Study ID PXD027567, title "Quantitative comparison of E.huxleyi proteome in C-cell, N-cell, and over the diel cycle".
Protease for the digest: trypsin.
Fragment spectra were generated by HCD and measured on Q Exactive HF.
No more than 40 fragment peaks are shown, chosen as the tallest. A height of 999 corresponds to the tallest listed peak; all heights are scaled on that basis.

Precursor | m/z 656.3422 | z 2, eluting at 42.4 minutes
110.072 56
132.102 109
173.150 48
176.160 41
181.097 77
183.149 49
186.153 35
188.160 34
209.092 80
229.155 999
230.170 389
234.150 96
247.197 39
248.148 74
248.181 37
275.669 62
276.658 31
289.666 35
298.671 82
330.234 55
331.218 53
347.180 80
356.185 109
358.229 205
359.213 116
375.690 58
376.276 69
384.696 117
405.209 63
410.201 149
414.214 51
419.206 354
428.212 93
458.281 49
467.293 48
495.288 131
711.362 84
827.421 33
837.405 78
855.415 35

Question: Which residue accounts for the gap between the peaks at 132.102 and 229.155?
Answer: The two peaks differ by 97.053; this matches proline (P), residue mass 97.053.

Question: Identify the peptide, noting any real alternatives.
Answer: [+229.1629]-QHTDGSVEPL
Confidence: very strong

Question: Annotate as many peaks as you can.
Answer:
immonium H	110.072
y1	132.102
y2	229.155
tag ion	230.170
a1	330.234
b1	358.229
b5-H2O^2	375.690
b5^2	384.696
b6-H2O^2	419.206
b6^2	428.212
a2	467.293
b2	495.288
b4	711.362
a6	827.421
b6-H2O	837.405
b6	855.415